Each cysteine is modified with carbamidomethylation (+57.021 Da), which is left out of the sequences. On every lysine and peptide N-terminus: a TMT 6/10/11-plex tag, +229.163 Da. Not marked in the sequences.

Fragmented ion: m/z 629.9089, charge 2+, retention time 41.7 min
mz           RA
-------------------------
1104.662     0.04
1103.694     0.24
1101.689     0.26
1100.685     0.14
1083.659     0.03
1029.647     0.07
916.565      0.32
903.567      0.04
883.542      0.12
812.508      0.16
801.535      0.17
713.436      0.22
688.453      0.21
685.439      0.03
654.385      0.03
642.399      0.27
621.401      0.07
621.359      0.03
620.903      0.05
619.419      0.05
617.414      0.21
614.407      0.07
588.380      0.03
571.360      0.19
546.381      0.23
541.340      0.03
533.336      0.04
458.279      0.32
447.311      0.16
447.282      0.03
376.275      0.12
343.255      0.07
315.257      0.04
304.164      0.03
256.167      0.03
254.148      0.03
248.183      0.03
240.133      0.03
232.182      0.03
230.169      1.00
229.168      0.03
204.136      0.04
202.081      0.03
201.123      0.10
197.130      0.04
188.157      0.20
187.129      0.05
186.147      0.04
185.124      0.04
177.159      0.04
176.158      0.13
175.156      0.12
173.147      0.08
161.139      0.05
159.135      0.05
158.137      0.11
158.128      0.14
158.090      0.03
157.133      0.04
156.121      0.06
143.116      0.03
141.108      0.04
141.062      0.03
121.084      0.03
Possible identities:
- LDLAAVAK [confident]
Mods: only the fixed ones | Elemental formula: C52[13C]8H105N11[15N]2O15 | Theoretical neutral mass: 1257.8062 Da | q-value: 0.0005 | Source protein: RNA helicase (HaLaN_00824, A0A699YEG4) | Location: 59-66
Ion assignments: 376.275 [y1 +K]; 447.311 [y2 +A]; 546.381 [y3 +V]; 617.414 [y4 +A]; 688.453 [y5 +A]; 801.535 [y6 +L]; 916.565 [y7 +D]; 343.255 [b1 +L]; 458.279 [b2 +D]; 571.360 [b3 +L]; 642.399 [b4 +A]; 713.436 [b5 +A]; 812.508 [b6 +V]; 883.542 [b7 +A]; 315.257 [a1]; 614.407 [a4]; 685.439 [a5]; 620.903 [parent-H2O^2+]; 621.401 [parent-NH3^2+]; 256.167 [LAA internal]; 230.169 [cleaved tag]

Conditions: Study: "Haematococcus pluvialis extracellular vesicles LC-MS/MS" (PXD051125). Sample details: organism: Haematococcus pluvialis; material: extracellular vesicles from culture medium; treatment: high light (350 µmol/m2/s) and sodium acetate (45 mM) stress; extract: exosome protein extraction kit, tryptic peptides; method: TMT labelling, HPLC fractionation, LC-MS/MS. Enzyme: trypsin.